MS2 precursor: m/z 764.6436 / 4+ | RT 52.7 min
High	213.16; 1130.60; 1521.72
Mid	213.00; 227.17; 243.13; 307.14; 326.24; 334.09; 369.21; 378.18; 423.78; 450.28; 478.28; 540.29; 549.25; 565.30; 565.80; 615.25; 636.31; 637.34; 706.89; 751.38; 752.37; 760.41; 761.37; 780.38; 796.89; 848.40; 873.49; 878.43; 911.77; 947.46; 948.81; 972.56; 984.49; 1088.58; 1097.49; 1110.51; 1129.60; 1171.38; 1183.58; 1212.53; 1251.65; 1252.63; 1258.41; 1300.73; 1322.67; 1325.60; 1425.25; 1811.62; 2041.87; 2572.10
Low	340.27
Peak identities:
213.16: b2
227.17: int II
307.14: y2
326.24: b3
378.18: y3
478.28: b9-NH3 2+
549.25: y9 2+
752.37: y13-H2O 2+
761.37: y13 2+
796.89: y14 2+
878.43: y15 2+
972.56: b9
1097.49: y9
1183.58: y22 2+
1212.53: y10
1300.73: b13
1325.60: y11
1521.72: y13
Likeliest peptide: VIILNHPGQISAGYAPVLDC[Carbamidomethyl]HTAHIAC[Carbamidomethyl]K
Est. probability: 90%
Molecular formula: C135H215N39O38S2; Error: -2.6 ppm; Protein match: Elongation factor 1-alpha 1 (EEF1A1, P68104); Neutral mass: 3054.545 Da; Order taken from the database: V1-I2, L4-H6, P7-Q9, I10-G13, P16-V17, C20-I25, C27-K28

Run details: Species: Homo sapiens. Conditions of this sample: strain: primary adipose-derived stem cells; medium: StemPro E8 serum- and albumin-free medium; time: 24 h preconditioning; method: nanoUPLC C18 reversed phase, Q Exactive Plus, positive mode, label-free. The technique used to fragment the peptides was HCD.